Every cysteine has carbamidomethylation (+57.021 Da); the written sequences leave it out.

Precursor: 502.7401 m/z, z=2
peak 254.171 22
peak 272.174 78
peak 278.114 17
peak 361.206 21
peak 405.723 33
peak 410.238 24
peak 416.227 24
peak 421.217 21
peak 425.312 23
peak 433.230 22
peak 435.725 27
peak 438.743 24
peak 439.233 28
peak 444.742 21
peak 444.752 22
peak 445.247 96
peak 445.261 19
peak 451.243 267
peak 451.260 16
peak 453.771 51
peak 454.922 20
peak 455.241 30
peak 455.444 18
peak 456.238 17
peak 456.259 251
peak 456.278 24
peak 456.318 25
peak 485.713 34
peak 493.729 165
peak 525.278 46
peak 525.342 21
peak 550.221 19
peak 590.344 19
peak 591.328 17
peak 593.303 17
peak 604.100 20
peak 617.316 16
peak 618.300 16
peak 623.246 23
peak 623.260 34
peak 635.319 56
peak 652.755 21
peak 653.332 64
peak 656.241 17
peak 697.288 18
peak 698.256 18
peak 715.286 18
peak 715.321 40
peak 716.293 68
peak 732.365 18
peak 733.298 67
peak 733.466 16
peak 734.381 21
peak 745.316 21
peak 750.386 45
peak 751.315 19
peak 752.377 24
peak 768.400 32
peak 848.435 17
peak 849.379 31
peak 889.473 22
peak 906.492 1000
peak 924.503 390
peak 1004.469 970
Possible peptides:
  RPQS[Phospho]PSPR: 99%
Modifications: phosphorylation on S4
Cleavages seen: 4 of 7
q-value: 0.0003
Precursor neutral mass: 1003.466 Da
Stretches of unproven order: R1-P2, P5-S6, P7-R8
Annotated peaks: 272.17 y2 +PR, 456.26 y4 +PS, 623.26 y5 +S[Phospho], 751.32 y6 +Q, 733.30 b6, 439.23 y4-NH3, 525.28 y5-H3PO4, 653.33 y6-H3PO4, 750.39 y7-H3PO4, 451.24 b4-H3PO4, 635.32 b6-H3PO4, 715.29 b6-H2O, 493.73 p-H2O++, 1004.47 p

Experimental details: Taxonomy: Homo sapiens. Experimental condition: strain: HEK293T; material: cell lysate; extract: TiO2 phosphopeptide enrichment. Protease used: trypsin.